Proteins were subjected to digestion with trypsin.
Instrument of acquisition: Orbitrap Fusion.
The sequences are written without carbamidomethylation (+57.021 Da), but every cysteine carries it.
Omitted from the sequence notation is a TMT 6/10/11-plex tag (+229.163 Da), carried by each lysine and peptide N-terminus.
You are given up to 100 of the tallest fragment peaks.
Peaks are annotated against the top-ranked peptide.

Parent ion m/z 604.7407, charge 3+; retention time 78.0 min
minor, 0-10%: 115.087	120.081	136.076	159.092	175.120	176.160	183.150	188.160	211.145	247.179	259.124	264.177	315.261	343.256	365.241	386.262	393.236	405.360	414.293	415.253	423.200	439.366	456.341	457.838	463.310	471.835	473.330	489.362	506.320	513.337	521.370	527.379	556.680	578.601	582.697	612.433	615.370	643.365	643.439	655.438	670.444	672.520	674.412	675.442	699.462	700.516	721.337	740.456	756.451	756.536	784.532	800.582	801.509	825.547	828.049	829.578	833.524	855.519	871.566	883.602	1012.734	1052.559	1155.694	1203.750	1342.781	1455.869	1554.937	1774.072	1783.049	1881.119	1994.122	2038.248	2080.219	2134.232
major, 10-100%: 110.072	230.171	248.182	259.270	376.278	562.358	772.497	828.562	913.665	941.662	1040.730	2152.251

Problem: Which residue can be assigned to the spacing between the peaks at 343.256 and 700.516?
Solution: Difference 357.260, in line with lysine (K) with a TMT 6/10/11-plex tag (residue mass 357.258).

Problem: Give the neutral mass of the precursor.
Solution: Using (m/z − 1.00728) × 3, the mass is 1811.200 Da.

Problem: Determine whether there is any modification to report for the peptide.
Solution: Modifications to report: none.

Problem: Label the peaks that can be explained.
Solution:
ion	m/z
imm(W)	159.09
whole tag	230.17
a1	315.26
b1	343.26
y1	376.28
y2	562.36
a2	672.52
y3	675.44
b2	700.52
y4	772.50
a3	800.58
y5	871.57
a4	913.67
b4	941.66
a5	1012.73
b5	1040.73

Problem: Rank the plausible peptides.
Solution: IKQIVPIWK (prob. 99%)

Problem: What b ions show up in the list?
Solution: b1, b2, b4 and b5.

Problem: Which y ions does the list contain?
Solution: y1, y2, y3, y4 and y5.

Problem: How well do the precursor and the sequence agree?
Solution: theoretical_mz=604.7408; error=-0.2 ppm.